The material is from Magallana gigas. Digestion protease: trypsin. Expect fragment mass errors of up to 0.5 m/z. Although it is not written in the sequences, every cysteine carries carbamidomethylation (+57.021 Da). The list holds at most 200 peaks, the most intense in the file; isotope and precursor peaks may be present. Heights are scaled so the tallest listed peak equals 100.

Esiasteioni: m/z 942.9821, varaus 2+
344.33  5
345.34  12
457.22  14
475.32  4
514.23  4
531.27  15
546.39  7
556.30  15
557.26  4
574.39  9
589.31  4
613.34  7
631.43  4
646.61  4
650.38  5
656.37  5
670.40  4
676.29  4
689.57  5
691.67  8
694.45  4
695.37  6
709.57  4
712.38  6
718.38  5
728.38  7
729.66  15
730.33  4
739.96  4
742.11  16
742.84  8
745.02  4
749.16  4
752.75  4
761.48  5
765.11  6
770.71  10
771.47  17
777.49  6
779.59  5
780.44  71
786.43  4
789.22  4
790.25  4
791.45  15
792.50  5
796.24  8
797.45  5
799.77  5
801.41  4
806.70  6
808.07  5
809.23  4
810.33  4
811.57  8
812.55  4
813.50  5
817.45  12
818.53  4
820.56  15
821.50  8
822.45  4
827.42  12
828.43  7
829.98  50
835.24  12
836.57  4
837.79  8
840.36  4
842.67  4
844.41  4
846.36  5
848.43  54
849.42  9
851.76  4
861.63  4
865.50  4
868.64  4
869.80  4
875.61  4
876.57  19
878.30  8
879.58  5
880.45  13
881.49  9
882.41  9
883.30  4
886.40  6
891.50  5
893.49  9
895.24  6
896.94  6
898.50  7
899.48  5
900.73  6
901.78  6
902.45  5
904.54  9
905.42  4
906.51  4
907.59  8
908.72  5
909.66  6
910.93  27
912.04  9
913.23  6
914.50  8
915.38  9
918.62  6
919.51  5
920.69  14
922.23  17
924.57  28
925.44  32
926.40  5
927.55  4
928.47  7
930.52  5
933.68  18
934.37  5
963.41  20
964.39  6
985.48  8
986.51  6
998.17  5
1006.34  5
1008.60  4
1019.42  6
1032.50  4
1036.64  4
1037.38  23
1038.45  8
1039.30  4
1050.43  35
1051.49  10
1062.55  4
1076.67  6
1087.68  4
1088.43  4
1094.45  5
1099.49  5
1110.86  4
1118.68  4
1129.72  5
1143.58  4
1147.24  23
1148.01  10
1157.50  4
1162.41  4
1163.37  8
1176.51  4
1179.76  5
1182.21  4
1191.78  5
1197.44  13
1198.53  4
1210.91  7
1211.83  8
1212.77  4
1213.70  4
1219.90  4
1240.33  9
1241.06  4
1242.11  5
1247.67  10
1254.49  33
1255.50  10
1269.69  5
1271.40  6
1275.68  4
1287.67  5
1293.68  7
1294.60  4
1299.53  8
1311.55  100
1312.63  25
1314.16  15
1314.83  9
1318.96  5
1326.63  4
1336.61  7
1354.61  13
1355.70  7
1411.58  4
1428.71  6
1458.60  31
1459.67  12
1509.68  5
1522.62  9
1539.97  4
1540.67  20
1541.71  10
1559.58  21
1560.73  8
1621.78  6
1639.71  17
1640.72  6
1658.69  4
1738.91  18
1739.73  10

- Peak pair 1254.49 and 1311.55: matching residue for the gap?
  The step is 57.06; glycine (G) has residue mass 57.02 and matches it.

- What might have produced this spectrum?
  LLVTFGGM[+15.9949]SDGPYWVVK, probability 99%

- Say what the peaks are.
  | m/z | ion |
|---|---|
| 531.27 | y(4)+ |
| 791.45 | y(6)+ |
| 848.43 | y(7)+ |
| 963.41 | y(8)+ |
| 1050.43 | y(9)+ |
| 1197.44 | y(10)+ |
| 1254.49 | y(11)+ |
| 1311.55 | y(12)+ |
| 1458.60 | y(13)+ |
| 1559.58 | y(14)+ |
| 780.44 | y(14)++ |
| 1658.69 | y(15)+ |
| 829.98 | y(15)++ |
| 574.39 | b(5)+ |
| 835.24 | b(8)+ |
| 1037.38 | b(10)+ |
| 1094.45 | b(11)+ |
| 1354.61 | b(13)+ |
| 1540.67 | b(14)+ |
| 1639.71 | b(15)+ |
| 1738.91 | b(16)+ |
| 514.23 | y(4)-NH3+ |
| 676.29 | y(5)-H2O+ |
| 556.30 | b(5)-H2O+ |
| 613.34 | b(6)-H2O+ |
| 670.40 | b(7)-H2O+ |
| 817.45 | b(8)-H2O+ |
| 1019.42 | b(10)-H2O+ |
| 1336.61 | b(13)-H2O+ |
| 1522.62 | b(14)-H2O+ |
| 1621.78 | b(15)-H2O+ |
| 557.26 | b(5)-H2O+ iso1 |
| 792.50 | y(6)+ iso1 |
| 818.53 | b(8)-H2O+ iso1 |
| 849.42 | y(7)+ iso1 |
| 964.39 | y(8)+ iso1 |
| 1038.45 | b(10)+ iso1 |
| 1051.49 | y(9)+ iso1 |
| 1198.53 | y(10)+ iso1 |
| 1255.50 | y(11)+ iso1 |
| 1312.63 | y(12)+ iso1 |
| 1355.70 | b(13)+ iso1 |
| 1459.67 | y(13)+ iso1 |
| 1541.71 | b(14)+ iso1 |
| 1560.73 | y(14)+ iso1 |
| 1739.73 | b(16)+ iso1 |

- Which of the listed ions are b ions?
  b5, b8, b10, b11, b13, b14, b15 and b16.

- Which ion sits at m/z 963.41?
  m/z 963.41: y(8)+, the last 8 residues (DGPYWVVK), charge 1+.

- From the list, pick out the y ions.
  y4, y6, y7, y8, y9, y10, y11, y12, y13, y14 and y15.